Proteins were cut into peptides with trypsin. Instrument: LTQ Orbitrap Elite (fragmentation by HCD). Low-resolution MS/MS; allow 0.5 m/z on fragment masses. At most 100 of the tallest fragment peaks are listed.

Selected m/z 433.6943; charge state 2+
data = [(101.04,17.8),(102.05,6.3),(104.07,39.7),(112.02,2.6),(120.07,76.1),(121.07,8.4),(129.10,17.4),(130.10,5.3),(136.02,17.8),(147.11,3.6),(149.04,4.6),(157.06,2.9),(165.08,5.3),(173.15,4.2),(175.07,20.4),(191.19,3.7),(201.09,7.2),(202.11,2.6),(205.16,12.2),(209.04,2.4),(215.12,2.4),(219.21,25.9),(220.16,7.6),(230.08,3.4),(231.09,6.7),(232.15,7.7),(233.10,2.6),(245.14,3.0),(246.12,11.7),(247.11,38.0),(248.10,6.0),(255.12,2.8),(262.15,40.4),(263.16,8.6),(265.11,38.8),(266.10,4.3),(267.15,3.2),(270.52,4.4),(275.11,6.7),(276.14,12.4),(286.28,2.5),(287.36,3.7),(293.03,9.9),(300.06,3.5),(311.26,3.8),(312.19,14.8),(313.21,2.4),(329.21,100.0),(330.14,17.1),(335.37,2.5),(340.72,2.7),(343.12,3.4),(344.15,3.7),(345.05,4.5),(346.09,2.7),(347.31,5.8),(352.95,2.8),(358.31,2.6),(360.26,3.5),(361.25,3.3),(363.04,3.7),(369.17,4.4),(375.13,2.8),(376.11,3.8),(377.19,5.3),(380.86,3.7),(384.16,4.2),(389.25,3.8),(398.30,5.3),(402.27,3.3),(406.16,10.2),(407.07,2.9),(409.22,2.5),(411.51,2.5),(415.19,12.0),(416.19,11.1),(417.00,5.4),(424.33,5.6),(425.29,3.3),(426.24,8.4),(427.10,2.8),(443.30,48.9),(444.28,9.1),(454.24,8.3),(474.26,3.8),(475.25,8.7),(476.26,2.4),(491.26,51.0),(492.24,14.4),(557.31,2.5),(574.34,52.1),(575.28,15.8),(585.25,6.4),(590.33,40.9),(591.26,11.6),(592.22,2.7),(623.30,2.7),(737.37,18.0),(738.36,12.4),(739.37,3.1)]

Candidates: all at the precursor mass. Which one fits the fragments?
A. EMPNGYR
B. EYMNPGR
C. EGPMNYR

B: EYMNPGR. Matching b and y ions: 5 for A, 10 for B and 5 for C.

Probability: 99%
Assigned peaks: 104.07 is imm(M), 136.02 is imm(Y), 175.07 is y1, 215.12 is y2-NH3, 232.15 is y2, 265.11 is a2, 275.11 is b2-H2O, 293.03 is b2, 312.19 is y3-NH3, 329.21 is y3, 406.16 is b3-H2O, 407.07 is b3-H2O 13C, 426.24 is y4-NH3, 427.10 is y4-NH3 13C, 443.30 is y4, 444.28 is y4 13C, 557.31 is y5-NH3, 574.34 is y5, 575.28 is y5 13C, 737.37 is y6